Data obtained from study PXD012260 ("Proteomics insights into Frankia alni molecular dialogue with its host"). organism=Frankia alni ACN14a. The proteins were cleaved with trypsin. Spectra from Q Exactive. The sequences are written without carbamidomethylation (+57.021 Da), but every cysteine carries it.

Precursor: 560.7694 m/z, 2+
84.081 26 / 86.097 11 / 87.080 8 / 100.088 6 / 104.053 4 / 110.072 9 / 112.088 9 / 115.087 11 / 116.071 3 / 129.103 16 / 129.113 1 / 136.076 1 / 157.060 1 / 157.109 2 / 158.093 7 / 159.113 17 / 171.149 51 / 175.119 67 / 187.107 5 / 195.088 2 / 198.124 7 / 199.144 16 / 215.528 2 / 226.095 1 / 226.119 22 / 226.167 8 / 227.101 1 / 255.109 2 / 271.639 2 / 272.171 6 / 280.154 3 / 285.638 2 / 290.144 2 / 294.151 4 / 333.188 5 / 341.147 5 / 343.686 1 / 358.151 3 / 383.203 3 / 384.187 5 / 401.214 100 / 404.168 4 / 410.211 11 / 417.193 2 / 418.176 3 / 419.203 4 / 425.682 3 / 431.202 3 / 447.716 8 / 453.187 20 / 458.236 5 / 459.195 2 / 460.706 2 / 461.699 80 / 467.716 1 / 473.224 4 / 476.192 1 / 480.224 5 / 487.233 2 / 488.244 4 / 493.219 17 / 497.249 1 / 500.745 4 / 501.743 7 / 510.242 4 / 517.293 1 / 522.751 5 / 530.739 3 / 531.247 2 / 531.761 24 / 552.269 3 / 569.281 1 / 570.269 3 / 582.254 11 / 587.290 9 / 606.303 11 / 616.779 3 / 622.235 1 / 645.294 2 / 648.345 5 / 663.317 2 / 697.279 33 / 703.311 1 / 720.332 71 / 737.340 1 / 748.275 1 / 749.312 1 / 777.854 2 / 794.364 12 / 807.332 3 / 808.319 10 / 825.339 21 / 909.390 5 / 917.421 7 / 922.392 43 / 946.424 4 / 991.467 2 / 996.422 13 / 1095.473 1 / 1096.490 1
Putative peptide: VVPQDEYDR
Estimated probability: 0.75
Close rivals: SVDRFDPER [0.20]
The fragments do not clearly separate these candidates.
Assigned peaks (first sequence): 461.699 = y_7++; 175.119 = y_1; 171.149 = a_2; 922.392 = y_7; 697.279 = y_5; 825.339 = y_6; 453.187 = y_7-NH3++; 199.144 = b_2; 582.254 = y_4; 808.319 = y_6-NH3; 112.088 = immonium R-NH3; 158.093 = y_1-NH3; 341.147 = internal PQD; 946.424 = b_8; 404.168 = y_6-H2O++; 807.332 = y_6-H2O; 290.144 = y_2; 157.109 = y_1-H2O; 136.076 = immonium Y; 748.275 = internal PQDEYD; 129.113 = immonium R